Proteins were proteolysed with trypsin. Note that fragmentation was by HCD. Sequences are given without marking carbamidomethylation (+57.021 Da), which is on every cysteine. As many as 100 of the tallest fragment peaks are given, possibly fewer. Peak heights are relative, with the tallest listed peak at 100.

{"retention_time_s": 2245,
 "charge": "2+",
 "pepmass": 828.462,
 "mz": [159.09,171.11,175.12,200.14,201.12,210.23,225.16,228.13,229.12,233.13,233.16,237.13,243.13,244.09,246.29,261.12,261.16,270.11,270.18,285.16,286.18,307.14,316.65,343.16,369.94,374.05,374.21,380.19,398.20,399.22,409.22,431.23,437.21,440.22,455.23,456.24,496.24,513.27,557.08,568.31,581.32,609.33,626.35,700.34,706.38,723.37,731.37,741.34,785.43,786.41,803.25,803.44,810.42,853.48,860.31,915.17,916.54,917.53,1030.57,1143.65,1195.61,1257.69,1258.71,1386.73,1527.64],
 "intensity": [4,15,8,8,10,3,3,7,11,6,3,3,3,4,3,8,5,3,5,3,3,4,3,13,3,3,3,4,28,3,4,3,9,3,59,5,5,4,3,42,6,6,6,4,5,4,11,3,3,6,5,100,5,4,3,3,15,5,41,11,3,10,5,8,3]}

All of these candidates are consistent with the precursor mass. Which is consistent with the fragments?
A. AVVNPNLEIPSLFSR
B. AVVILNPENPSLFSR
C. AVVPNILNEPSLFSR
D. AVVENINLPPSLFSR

D; AVVENINLPPSLFSR. Tally of matched b and y ions: 7 for A, 7 for B, 7 for C and 16 for D.

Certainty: secure
Ions assigned: 175.12 (y1) | 409.22 (y3) | 609.33 (y5) | 706.38 (y6) | 803.44 (y7) | 916.54 (y8) | 1030.57 (y9) | 1143.65 (y10) | 1257.69 (y11) | 1386.73 (y12) | 171.11 (b2) | 270.18 (b3) | 399.22 (b4) | 513.27 (b5) | 626.35 (b6) | 853.48 (b8) | 785.43 (y7-H2O) | 786.41 (y7-NH3) | 496.24 (b5-NH3) | 723.37 (b7-NH3) | 200.14 (NI-CO internal) | 201.12 (SL internal) | 228.13 (NI internal) | 229.12 (VE internal) | 244.09 (EN internal) | 343.16 (VEN internal) | 456.24 (VENI internal)